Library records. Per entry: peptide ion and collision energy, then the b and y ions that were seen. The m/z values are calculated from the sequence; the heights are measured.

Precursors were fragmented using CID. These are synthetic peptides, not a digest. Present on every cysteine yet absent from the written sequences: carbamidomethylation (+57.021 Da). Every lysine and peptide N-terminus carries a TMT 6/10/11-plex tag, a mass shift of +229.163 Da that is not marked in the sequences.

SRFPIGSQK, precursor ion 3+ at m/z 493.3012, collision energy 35
188.642	6	y1++
237.155	14	b2++
252.671	4	y2++
296.187	14	y3++
310.690	10	b3++
324.698	3	y4++
359.216	57	b4++
376.276	79	y1
381.240	3	y5++
415.758	43	b5++
429.766	13	y6++
444.269	37	b6++
473.303	93	b2
503.300	6	y7++
504.334	31	y2
551.814	31	b8++
581.351	6	y8++
591.366	27	y3
620.372	9	b3
648.388	100	y4
717.424	3	b4
761.472	9	y5
830.509	16	b5
858.525	9	y6
887.530	6	b6
974.562	3	b7
1005.593	4	y7
1102.621	1	b8

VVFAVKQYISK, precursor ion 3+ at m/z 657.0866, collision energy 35
188.642	1	y1++
329.239	24	b1
376.276	10	y1
428.307	19	b2
463.308	32	y2
551.873	26	b6++
575.375	13	b3
576.392	30	y3
612.889	27	y6++
615.902	24	b7++
646.413	12	b4
662.424	8	y7++
697.434	64	b8++
697.942	15	y8++
739.455	28	y4
745.481	13	b5
753.976	40	b9++
771.476	34	y9++
797.492	13	b10++
821.011	100	y10++
867.514	17	y5
1102.739	2	b6
1224.772	2	y6
1394.877	1	y8

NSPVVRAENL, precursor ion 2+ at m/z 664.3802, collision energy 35
246.145	5	y2
344.213	21	b1
400.735	5	y7++
431.245	26	b2
441.772	23	b6++
446.225	2	y4
449.261	3	y8++
477.290	10	b7++
492.777	5	y9++
528.298	30	b3
541.811	100	b8++
602.326	13	y5
627.366	41	b4
701.394	3	y6
726.435	25	b5
800.462	3	y7
882.536	2	b6
897.515	48	y8
984.547	31	y9
1082.616	5	b8
1196.658	3	b9

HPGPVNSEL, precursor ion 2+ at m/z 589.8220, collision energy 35
261.145	2	y2
359.216	7	b5++
367.229	71	b1
416.237	28	b6++
459.753	20	b7++
462.219	2	y4
464.282	1	b2
521.303	19	b3
524.275	100	b8++
561.288	2	y5
658.341	9	y6
715.362	1	y7
717.424	18	b5
812.415	63	y8
831.467	6	b6
918.500	2	b7

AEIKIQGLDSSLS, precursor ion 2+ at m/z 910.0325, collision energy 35
543.334	9	b3
571.371	4	b6++
599.882	7	b7++
656.424	11	b8++
713.937	100	b9++
757.453	10	b10++
800.969	22	b11++
806.389	1	y8
857.511	32	b12++
1013.676	6	b5
1141.734	3	b6
1198.756	1	b7
1276.731	5	y10
1311.840	1	b8

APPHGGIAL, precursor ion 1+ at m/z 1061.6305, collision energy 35
567.325	15	y6
632.372	6	b4
664.378	3	y7
689.393	3	b5
746.415	4	b6
761.430	100	y8
859.499	16	b7
930.536	17	b8

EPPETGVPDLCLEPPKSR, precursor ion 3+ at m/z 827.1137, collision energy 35
358.734	2	y4++
359.213	24	b1
407.261	50	y5++
456.266	4	b2
471.782	2	y6++
528.324	1	y7++
553.318	4	b3
608.339	3	y8++
619.409	1	y3
664.882	46	y9++
682.361	7	b4
716.462	3	y4
770.921	31	y11++
783.409	5	b5
813.514	34	y5
840.430	7	b6
848.966	2	y13++
899.490	8	y14++
939.498	38	b7
942.557	7	y6
964.011	4	y15++
1012.538	2	y16++
1055.641	5	y7
1061.064	100	y17++
1109.595	1	b16++
1151.578	23	b9
1215.672	5	y8
1264.662	2	b10
1328.756	4	y9
1424.693	1	b11
1537.777	1	b12
1540.835	8	y11
1666.820	10	b13